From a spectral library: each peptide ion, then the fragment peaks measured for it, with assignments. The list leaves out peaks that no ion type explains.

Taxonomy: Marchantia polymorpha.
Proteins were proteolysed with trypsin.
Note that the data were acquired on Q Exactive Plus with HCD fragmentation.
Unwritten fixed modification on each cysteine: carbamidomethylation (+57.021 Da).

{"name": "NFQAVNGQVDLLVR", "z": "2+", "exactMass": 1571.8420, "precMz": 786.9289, "mz": [101.071, 120.081, 171.113, 172.108, 175.119, 200.103, 214.118, 234.123, 262.118, 274.186, 276.133, 285.155, 299.171, 347.171, 372.166, 373.149, 387.270, 390.176, 444.184, 461.213, 500.355, 532.287, 543.255, 560.283, 615.382, 647.366, 714.448, 842.507, 899.529, 996.546, 1013.571, 1095.619, 1112.640, 1166.653, 1183.677, 1294.716, 1311.734], "rel": [315, 185, 24, 49, 180, 137, 29, 462, 260, 98, 89, 23, 74, 55, 50, 115, 110, 544, 112, 438, 195, 34, 61, 67, 168, 175, 172, 74, 442, 105, 999, 61, 608, 66, 671, 88, 180], "ion": ["immonium Q", "immonium F", "int AV", "int QA-CO", "y1", "int QA", "int VN", "a2", "b2", "y2", "int FQ", "int AVN", "int QAV", "int FQA", "b3-H2O", "b3-NH3", "y3", "b3", "b4-NH3", "b4", "y4", "a5", "b5-NH3", "b5", "y5", "y12-H2O 2+", "y6", "y7", "y8", "y9-NH3", "y9", "y10-NH3", "y10", "y11-NH3", "y11", "y12-NH3", "y12"]}
Estimated probability: 99%

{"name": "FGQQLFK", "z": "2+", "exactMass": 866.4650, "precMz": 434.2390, "mz": [101.071, 120.081, 129.102, 130.086, 147.112, 158.092, 177.101, 186.088, 205.097, 257.124, 276.168, 294.181, 314.145, 333.155, 407.263, 427.232, 461.213, 518.296, 535.320, 574.298, 646.352, 663.378, 703.378, 720.402], "rel": [67, 999, 173, 92, 171, 15, 57, 18, 66, 20, 25, 92, 70, 24, 33, 41, 23, 30, 28, 20, 40, 43, 40, 249], "ion": ["immonium Q", "immonium F", "y1-H2O", "y1-NH3", "y1", "int GQ-CO", "a2", "int GQ", "b2", "int QQ", "y2-H2O", "y2", "int GQQ", "b3", "y3", "int GQQL", "b4", "y4-NH3", "y4", "b5", "y5-NH3", "y5", "y6-NH3", "y6"]}
Estimated probability: 99%

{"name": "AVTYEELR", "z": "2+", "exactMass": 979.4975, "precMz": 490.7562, "mz": [102.055, 112.087, 136.076, 143.118, 158.093, 171.113, 175.119, 201.123, 237.123, 244.165, 254.149, 265.118, 271.176, 272.158, 288.202, 355.179, 417.247, 481.748, 528.278, 546.287, 709.349, 792.387, 810.398], "rel": [46, 34, 127, 903, 33, 352, 250, 47, 274, 32, 43, 72, 31, 55, 190, 31, 112, 55, 34, 360, 314, 32, 999], "ion": ["immonium E", "immonium R-NH3", "immonium Y", "a2", "y1-NH3", "b2", "y1", "int VT", "int TY-CO", "a3", "b3-H2O", "int TY", "y2-NH3", "b3", "y2", "y5 2+", "y3", "precursor-H2O 2+", "y4-H2O", "y4", "y5", "y6-H2O", "y6"]}
Estimated probability: 99%